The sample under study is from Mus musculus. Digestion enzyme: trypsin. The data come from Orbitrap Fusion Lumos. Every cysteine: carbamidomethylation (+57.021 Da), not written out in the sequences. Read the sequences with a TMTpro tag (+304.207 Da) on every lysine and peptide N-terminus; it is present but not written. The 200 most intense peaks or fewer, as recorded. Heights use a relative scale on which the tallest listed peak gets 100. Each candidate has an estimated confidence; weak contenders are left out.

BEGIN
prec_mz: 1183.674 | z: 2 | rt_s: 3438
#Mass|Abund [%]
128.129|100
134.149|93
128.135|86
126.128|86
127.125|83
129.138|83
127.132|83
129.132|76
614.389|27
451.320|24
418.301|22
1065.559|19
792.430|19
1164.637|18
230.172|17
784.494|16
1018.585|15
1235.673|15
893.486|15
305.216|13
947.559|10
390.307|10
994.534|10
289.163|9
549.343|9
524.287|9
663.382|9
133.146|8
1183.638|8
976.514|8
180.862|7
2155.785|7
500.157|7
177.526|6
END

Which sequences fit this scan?
LMNETTAVALAYGIYK
Probability correct: 99%

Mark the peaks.
451.320 y1, 614.389 y2, 784.494 y4, 947.559 y5, 1018.585 y6, 418.301 b1, 549.343 b2, 663.382 b3, 792.430 b4, 893.486 b5, 994.534 b6, 1065.559 b7, 1164.637 b8, 1235.673 b9, 976.514 b6-H2O, 390.307 a1, 305.216 cleaved tag, 126.128 reporter ion, 127.125 reporter ion, 127.132 reporter ion, 128.129 reporter ion, 128.135 reporter ion, 129.132 reporter ion, 129.138 reporter ion, 133.146 reporter ion, 134.149 reporter ion

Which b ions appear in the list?
b1, b2, b3, b4, b5, b6, b7, b8 and b9.